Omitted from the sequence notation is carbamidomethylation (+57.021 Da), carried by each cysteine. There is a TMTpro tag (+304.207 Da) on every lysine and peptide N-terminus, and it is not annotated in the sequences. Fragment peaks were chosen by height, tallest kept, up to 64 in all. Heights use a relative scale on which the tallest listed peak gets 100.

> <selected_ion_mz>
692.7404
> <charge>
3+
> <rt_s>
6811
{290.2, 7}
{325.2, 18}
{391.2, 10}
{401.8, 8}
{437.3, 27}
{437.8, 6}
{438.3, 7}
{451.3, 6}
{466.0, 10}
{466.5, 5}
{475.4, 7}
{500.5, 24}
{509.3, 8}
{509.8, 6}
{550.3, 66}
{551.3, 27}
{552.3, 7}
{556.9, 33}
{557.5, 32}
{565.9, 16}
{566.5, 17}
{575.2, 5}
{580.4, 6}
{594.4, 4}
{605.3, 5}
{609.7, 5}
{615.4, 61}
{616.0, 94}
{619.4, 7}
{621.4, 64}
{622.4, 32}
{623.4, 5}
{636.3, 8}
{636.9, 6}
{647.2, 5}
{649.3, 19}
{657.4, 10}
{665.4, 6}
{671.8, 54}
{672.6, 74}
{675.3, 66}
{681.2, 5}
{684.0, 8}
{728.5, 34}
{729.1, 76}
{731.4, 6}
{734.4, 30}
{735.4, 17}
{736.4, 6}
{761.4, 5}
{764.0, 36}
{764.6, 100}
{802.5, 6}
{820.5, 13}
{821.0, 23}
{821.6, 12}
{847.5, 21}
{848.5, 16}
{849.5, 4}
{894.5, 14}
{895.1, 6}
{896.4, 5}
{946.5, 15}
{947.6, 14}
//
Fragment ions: 290.2: y2+ +DR, 437.3: y3+ +M(+15.99), 550.3: y4+ +I, 621.4: y5+ +A, 734.4: y6+ +L, 847.5: y7+ +L, 946.5: y8+ +V, 731.4: b4+, 802.5: b5+ +A, 401.8: b5++, 466.0: b7++ +AG, 509.3: b8++ +S, 565.9: b9++ +L, 615.4: b10++ +V, 671.8: b11++ +L, 728.5: b12++ +L, 764.0: b13++ +A, 821.0: b14++ +I, 894.5: b15++ +M(+15.99), 500.5: b8-H2O++, 556.9: b9-H2O++, 551.3: y4+ iso1, 622.4: y5+ iso1, 735.4: y6+ iso1
Ranking:
1. VDVIAAGSLVLLAIM(+15.99)DR (0.90)
Explained intensity: 47%
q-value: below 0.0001
Protein match: Exopolyphosphatase (KY5_3290c, A0A291Q9R7)
Residues: 275-291
Residues the ladder does not order: V1-I4, A6-G7, D16-R17

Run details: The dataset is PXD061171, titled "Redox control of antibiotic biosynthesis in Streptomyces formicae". The sample is from Streptomyces formicae. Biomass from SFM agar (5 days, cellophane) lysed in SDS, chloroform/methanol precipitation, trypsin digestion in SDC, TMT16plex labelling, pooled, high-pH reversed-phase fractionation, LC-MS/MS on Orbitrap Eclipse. The sample: material: whole-cell biomass; medium: SFM agar; time: 5 days growth. The proteins underwent trypsin digestion. Fragmentation was carried out by CID, with Orbitrap Eclipse as the instrument. Low-resolution MS/MS; allow 0.5 m/z on fragment masses.